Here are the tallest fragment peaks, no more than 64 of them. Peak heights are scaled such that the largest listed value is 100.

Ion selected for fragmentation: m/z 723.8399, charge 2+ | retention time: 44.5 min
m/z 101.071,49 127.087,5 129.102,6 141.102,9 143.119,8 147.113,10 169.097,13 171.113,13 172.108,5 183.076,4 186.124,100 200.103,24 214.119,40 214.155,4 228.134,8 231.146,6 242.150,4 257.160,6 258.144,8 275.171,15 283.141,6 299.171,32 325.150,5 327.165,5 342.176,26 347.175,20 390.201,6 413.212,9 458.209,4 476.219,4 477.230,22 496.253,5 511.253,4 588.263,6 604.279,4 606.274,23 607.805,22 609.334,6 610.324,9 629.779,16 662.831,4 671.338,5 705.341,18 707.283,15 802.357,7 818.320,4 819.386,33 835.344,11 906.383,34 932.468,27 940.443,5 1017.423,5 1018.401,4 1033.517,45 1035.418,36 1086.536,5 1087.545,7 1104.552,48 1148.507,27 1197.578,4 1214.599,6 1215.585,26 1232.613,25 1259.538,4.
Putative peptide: VAQLEAQCQEPCK
Probability: 0.99
Molecular formula: C59H99N17O21S2; Theoretical neutral mass: 1445.6643 Da; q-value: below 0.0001; Protein: Fibrinogen gamma chain (Fgg, Q8VCM7); Neutral mass: 1445.665 Da; Residues the ladder does not order: V1-A2, P11-C12
Identified fragments:
m/z 147.11: y1
m/z 347.18: y3
m/z 476.22: y4
m/z 604.28: y5
m/z 707.28: y6
m/z 835.34: y7
m/z 906.38: y8
m/z 1035.42: y9
m/z 1148.51: y10
m/z 171.11: b2
m/z 299.17: b3
m/z 129.10: y1-H2O
m/z 458.21: y4-H2O
m/z 818.32: y7-NH3
m/z 1017.42: y9-H2O
m/z 1018.40: y9-NH3
m/z 1259.54: y11-NH3
m/z 629.78: y11-H2O++
m/z 143.12: a2
m/z 101.07: Q immonium
Probable second peptide in the scan: NVQATLNVESDQK, charge 2, m/z 723.37; its peaks: b2 214.12, y2 275.17, b3 342.18, y3 390.20, b4 413.21, y4 477.23, y5 606.27, y6 705.34, y7 819.39, y8 932.47, y9 1033.52, y10 1104.55, y11 1232.61

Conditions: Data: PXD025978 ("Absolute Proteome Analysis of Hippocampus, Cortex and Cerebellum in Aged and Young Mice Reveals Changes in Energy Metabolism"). Species: Mus musculus. The sample: strain: C57BL/10J; extract: SDS lysate, MED FASP LysC and trypsin digest. The enzyme used for digestion was trypsin. Fragmentation by HCD; spectra measured on Q Exactive HF.